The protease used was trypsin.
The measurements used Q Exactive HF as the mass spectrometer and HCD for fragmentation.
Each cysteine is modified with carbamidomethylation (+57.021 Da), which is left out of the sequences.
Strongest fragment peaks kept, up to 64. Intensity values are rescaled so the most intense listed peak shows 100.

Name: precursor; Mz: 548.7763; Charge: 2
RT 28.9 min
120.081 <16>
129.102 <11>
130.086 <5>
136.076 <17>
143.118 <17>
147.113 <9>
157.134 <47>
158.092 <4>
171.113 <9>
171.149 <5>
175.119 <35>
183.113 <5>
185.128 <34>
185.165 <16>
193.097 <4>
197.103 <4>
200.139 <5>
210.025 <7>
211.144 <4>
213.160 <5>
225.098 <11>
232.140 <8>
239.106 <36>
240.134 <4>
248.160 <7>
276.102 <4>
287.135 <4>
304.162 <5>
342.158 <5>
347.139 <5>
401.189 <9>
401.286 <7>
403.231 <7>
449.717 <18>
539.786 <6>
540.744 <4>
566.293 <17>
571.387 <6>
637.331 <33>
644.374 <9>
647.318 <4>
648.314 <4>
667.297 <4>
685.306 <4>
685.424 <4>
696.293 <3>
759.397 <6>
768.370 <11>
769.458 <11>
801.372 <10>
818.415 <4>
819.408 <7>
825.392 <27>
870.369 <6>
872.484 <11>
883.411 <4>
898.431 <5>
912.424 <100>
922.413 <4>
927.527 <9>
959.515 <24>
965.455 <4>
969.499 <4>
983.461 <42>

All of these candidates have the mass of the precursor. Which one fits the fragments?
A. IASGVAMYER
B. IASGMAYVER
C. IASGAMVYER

B, that is, IASGMAYVER. Matching b and y ions: 7 for A, 10 for B and 8 for C.

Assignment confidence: 99%
Peaks accounted for:
136.076 imm Y
157.134 a2
158.092 y1-NH3
175.119 y1
185.128 b2
276.102 internal SGM
287.135 y2-NH3
304.162 y2
347.139 internal ASGM
403.231 y3
566.293 y4
637.331 y5
768.370 y6
825.392 y7
912.424 y8
965.455 y9-H2O
983.461 y9